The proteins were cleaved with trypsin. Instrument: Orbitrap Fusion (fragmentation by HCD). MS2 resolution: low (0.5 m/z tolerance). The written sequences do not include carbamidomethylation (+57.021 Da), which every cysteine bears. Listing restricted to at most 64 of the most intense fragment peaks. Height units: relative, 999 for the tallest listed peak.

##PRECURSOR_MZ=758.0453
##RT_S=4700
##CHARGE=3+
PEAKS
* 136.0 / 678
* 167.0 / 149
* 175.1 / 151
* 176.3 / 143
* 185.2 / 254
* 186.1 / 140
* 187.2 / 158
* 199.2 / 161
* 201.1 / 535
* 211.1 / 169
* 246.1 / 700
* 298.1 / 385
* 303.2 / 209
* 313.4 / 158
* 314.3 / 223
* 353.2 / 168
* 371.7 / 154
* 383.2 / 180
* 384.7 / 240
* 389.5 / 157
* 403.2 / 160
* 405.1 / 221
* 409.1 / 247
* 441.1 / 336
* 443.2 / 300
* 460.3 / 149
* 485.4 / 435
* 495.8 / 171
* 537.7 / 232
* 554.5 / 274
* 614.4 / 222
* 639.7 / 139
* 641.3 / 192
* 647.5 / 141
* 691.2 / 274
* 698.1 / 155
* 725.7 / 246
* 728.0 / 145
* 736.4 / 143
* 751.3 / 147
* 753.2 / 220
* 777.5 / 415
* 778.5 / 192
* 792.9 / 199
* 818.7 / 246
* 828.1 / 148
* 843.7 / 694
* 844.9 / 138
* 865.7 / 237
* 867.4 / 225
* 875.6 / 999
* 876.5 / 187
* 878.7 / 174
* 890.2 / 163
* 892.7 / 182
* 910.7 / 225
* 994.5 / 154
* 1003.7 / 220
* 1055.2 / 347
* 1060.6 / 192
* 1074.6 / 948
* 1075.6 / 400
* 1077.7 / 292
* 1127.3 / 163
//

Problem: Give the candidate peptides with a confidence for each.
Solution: AELPETPMETVPSIYEAPAAR (99%)

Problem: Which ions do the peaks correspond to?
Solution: 1074.6 y10, 246.1 y2, 136.0 immonium Y, 201.1 b2, 485.4 y5, 777.5 y7, 1075.6 y10 isotope, 537.7 y10++, 314.3 b3, 614.4 y6, 641.3 b6, 778.5 y7 isotope, 175.1 y1

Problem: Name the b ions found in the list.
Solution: b2, b3 and b6.